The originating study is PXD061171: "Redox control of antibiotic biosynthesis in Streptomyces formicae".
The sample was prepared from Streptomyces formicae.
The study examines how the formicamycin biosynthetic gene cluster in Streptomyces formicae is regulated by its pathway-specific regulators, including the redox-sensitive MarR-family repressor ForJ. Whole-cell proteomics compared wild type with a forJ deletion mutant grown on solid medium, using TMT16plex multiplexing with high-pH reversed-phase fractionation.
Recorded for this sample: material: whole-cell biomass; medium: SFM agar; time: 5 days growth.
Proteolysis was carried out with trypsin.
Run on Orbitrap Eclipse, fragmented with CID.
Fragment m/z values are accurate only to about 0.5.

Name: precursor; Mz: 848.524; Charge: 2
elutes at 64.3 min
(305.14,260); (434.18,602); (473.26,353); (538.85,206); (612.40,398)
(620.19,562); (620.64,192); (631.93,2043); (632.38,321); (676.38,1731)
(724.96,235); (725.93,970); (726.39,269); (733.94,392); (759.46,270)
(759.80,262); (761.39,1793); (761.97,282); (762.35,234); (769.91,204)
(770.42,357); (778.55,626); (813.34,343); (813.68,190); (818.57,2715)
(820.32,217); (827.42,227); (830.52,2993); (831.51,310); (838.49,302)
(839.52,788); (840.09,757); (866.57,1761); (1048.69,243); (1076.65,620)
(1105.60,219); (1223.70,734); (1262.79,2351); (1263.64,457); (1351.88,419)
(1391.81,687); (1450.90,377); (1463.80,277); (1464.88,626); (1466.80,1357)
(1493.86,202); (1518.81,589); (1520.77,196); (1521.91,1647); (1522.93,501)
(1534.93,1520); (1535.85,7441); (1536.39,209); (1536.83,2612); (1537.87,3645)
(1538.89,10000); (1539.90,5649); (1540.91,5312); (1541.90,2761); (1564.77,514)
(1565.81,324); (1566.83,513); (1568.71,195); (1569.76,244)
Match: (+304.21)-EK(+304.21)PLFQVAR (99%)
PTMs: a TMTpro tag on the N-terminus and a TMTpro tag on K2
Elemental formula: C66[13C]14H132N16[15N]4O19
Calculated mass: 1695.0329 Da
Matched intensity: 28%
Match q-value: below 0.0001
Taxon: Streptomyces formicae
Matched peaks:
434.18	b1
473.26	y4
631.93	y8^2+
676.38	b6^2+
725.93	b7^2+
761.39	b8^2+
830.52	y7
831.51	y7 isotope
838.49	a2
839.52	precursor-18^2+
866.57	b2
1048.69	a4
1076.65	b4
1223.70	b5
1262.79	y8
1263.64	y8 isotope
1351.88	b6
1450.90	b7
1521.91	b8
1522.93	b8 isotope